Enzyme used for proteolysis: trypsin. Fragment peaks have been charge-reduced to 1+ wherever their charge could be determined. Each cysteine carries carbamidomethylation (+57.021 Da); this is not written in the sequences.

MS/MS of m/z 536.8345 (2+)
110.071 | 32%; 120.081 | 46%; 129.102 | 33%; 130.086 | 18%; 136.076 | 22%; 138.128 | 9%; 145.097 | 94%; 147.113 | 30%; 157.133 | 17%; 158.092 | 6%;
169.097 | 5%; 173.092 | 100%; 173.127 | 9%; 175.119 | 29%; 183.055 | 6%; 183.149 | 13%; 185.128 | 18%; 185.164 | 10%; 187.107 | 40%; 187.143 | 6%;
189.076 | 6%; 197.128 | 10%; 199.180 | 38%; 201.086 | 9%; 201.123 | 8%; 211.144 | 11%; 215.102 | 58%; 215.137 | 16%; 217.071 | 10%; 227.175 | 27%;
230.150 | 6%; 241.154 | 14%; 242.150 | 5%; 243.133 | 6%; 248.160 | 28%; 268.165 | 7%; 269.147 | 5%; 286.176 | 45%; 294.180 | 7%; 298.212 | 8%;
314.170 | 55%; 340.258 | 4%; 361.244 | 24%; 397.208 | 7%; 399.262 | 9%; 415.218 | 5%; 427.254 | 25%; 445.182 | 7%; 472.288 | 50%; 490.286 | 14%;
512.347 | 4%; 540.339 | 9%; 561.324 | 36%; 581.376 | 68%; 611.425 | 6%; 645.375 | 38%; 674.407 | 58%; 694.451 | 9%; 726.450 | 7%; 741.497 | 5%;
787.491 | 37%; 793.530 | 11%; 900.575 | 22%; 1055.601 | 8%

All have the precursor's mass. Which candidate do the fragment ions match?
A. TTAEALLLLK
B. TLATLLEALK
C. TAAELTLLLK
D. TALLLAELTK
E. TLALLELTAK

D, which is TALLLAELTK. In terms of matched b and y ions, the counts are 1 for A, 4 for B, 3 for C, 12 for D and 8 for E.

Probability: 0.99
Peaks accounted for: y1-H2O = 129.102 | y1-NH3 = 130.086 | a2 = 145.097 | y1 = 147.113 | b2 = 173.092 | y2-H2O = 230.150 | y2 = 248.160 | b3-H2O = 268.165 | b3 = 286.176 | int ALL = 298.212 | int LAE = 314.170 | int LLL = 340.258 | y3 = 361.244 | b4 = 399.262 | int AELT = 415.218 | int LLAE = 427.254 | y4 = 490.286 | b5 = 512.347 | y5 = 561.324 | y6 = 674.407 | y7 = 787.491 | y8 = 900.575